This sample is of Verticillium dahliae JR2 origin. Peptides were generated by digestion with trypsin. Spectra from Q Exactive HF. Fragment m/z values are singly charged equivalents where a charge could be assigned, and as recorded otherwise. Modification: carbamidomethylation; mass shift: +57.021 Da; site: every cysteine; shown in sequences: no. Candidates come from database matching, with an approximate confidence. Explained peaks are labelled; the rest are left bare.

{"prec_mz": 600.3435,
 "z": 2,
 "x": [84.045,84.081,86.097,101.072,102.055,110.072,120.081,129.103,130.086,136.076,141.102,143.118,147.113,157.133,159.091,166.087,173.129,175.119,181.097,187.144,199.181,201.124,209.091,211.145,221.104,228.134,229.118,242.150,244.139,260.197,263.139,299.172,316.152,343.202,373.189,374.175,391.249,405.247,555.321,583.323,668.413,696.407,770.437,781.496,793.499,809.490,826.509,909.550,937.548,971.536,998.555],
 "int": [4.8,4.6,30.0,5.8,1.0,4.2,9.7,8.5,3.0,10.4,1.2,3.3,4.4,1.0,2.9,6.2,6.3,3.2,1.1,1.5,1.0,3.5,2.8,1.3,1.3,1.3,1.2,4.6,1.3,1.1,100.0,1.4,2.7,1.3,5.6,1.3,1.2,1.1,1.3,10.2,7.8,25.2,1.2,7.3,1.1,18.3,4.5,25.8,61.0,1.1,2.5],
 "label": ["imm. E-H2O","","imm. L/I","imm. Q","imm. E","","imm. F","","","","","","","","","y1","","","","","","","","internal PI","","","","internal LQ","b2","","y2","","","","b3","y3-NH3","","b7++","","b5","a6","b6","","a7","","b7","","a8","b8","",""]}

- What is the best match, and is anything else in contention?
  1. SREPIILQPF (very high, 99%)